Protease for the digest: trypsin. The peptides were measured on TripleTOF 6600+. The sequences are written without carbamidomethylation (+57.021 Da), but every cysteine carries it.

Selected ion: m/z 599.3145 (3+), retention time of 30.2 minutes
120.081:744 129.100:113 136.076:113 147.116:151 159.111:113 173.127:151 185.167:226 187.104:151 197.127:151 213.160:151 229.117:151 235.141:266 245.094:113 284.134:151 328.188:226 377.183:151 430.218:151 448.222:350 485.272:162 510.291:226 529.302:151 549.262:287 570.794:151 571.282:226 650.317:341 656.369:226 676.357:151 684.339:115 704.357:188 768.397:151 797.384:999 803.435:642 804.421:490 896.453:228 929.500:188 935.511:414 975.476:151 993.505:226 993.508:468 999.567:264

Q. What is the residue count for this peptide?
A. Residues: 16.

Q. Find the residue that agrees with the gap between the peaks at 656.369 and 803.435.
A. A residue mass of 147.068, that of phenylalanine (F), matches the observed gap of 147.066.

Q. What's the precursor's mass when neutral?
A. 1794.922 Da [(m/z − 1.00728) × 3].

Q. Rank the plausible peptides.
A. LVDVTQFPVFTTPM[Oxidation]GK
Match probability: 0.99

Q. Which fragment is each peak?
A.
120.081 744 immonium F
129.100 113 ?
136.076 113 ?
147.116 151 ?
159.111 113 ?
173.127 151 ?
185.167 226 a2
187.104 151 y2-NH3
197.127 151 internal-PV
213.160 151 b2
229.117 151 ?
235.141 266 ?
245.094 113 internal-PM[Oxidation]
284.134 151 ?
328.188 226 b3
377.183 151 internal-TQF
430.218 151 ?
448.222 350 y4
485.272 162 y5-CH4SO
510.291 226 b5-H2O
529.302 151 ?
549.262 287 y5
570.794 151 y10^2+
571.282 226 ?
650.317 341 y6
656.369 226 b6
676.357 151 ?
684.339 115 ?
704.357 188 ?
768.397 151 ?
797.384 999 y7
803.435 642 b7
804.421 490 ?
896.453 228 y8
929.500 188 ?
935.511 414 ?
975.476 151 ?
993.505 226 ?
993.508 468 y9
999.567 264 b9

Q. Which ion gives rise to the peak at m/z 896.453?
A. The signal at m/z 896.453 is annotated y8: the last 8 residues (VFTTPMGK), charge 1+.